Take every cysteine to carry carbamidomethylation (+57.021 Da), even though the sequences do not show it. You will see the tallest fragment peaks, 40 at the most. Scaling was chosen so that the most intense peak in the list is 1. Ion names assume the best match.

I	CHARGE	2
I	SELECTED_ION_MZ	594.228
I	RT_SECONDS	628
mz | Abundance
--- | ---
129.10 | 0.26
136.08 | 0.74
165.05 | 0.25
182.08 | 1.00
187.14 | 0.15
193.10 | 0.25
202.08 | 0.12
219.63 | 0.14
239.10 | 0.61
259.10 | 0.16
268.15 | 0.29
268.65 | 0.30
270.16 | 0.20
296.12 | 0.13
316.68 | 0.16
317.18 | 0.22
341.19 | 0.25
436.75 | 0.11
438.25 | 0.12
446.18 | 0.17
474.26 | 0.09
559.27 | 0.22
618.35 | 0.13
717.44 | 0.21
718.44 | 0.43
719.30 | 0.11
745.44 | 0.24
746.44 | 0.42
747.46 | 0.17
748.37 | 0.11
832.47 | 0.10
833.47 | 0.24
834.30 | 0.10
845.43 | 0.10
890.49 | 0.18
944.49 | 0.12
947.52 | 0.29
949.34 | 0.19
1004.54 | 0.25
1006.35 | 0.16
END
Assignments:
ion	m/z
y1	182.08
y2	239.10
b3	446.18
b4	559.27
b5	719.30
b7	949.34
Y immonium	136.08
Peptide call: RCELCDDGY
Probability correct: 0.99
Mods: only the fixed ones
Elemental formula: C46H70N14O19S2
Theoretical neutral mass: 1186.4383 Da
Matched intensity: 32%
Cleavages seen: 5 of 8
Species: Homo sapiens
Specificity: one end was not made by the enzyme
Order not shown by the fragments: R1-E3

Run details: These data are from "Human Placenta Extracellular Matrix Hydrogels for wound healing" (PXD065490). Taxon: Homo sapiens. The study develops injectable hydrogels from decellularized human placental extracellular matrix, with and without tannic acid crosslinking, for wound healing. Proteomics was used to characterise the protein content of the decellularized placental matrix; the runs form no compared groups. Sample details: material: decellularized placental extracellular matrix. The proteins were cleaved with trypsin. Analysis was carried out on Orbitrap Exploris 480.